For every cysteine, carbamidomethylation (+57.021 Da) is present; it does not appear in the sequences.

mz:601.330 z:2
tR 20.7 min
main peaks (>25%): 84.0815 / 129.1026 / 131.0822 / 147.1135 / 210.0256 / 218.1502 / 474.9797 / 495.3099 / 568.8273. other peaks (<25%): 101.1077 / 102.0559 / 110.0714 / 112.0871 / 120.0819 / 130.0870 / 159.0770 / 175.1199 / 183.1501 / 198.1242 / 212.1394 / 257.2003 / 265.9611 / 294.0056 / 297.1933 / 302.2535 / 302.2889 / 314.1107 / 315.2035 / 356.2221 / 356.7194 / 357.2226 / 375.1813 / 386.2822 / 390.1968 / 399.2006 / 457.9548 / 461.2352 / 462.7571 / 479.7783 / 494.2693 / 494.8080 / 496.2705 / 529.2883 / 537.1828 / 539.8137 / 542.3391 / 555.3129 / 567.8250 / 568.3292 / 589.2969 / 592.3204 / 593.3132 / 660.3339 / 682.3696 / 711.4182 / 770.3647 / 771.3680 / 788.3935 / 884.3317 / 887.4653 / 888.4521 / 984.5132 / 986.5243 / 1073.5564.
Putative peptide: KSVVQAAGAGDAK
Conf.: 99%
PTMs: none | Formula: C50H88N16O18 | Intensity explained: 40% | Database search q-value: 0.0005 | Taxon: Ectocarpus siliculosus | Observed mass: 1200.645 Da | Peptide ends: one end was not made by the enzyme | Stretches of unproven order: A7-G8, G10-D11
Ions assigned: 84.0815: Imm-K-NH3 | 101.1077: a1 | 129.1026: y1-H2O | 130.0870: y1-NH3 | 147.1135: y1 | 198.1242: b2-H2O | 218.1502: y2 | 297.1933: b3-H2O | 315.2035: b3 | 390.1968: y4 | 461.2352: y5 | 542.3391: b5 | 589.2969: y7 | 592.3204: precursor-H2O²⁺ | 660.3339: y8 | 771.3680: y9-NH3 | 788.3935: y9 | 887.4653: y10 | 984.5132: b11 | 986.5243: y11 | 1073.5564: y12

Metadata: Sample organism: Ectocarpus siliculosus. Sample conditions: strain: Ec32; material: histones from isolated nuclei; extract: acid-extracted histones, SDS-PAGE gel band, protease digest. Digestion: trypsin. The instrument in this experiment was Q Exactive HF-X; ions were fragmented by HCD.